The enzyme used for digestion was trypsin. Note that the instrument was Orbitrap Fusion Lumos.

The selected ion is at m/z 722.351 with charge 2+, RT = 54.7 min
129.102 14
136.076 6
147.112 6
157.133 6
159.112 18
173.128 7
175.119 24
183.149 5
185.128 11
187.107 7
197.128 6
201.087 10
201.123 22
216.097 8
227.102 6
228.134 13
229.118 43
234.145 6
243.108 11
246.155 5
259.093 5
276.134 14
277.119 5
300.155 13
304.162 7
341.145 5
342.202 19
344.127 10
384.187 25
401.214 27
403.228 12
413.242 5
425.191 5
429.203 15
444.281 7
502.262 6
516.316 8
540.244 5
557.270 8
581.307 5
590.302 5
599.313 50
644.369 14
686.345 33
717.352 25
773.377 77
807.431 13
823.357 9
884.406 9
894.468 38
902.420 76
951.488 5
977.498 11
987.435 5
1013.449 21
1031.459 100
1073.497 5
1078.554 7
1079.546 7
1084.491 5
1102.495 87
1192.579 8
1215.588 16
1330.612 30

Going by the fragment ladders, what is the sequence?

The precursor is at m/z 722.351, its charge is 2+, and its neutral mass is 1442.687 Da.

Reading the y ions from the C-terminus, with water plus a proton (19.018) as the start:
y1 175.119: +156.101 = R
y2 304.162: +129.043 = E
y3 401.214: +97.052 = P
y4 502.262: +101.048 = T
y5 599.313: +97.051 = P
y6 686.345: +87.032 = S
y7 773.377: +87.032 = S
y8 902.420: +129.043 = E
y9 1031.459: +129.039 = E
y10 1102.495: +71.036 = A
y11 1215.588: +113.093 = L/I
y12 1330.612: +115.024 = D
Subtract the last y ion from the whole peptide (MH+): 113.08 = L/I

b series read N-terminus first; origin at a proton (1.007):
b2 229.118: +228.111 = perhaps D + L/I, or E + V, or M + P (order unknown)
b3 342.202: +113.084 = L/I
b4 413.242: +71.040 = A

Sequence matched: IDLAEESSPTPER (theoretical mass 1442.689 Da). The steps do not tell L from I, so the letters chosen there are not shown by the ladders.

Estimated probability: 99%
Ion assignments: internal-LA-CO 157.13, y1 175.12, internal-LA 185.13, internal-AE 201.09, a2 201.12, internal-PE 227.10, b2 229.12, internal-EE 259.09, internal-DLA 300.16, y2 304.16, b3 342.20, y3-NH3 384.19, y3 401.21, b4 413.24, y4 502.26, y5-H2O 581.31, y5 599.31, y6 686.35, y7 773.38, y8-H2O 884.41, y8 902.42, y9-H2O 1013.45, y9 1031.46, y10-H2O 1084.49, y10 1102.50, y11 1215.59, y12 1330.61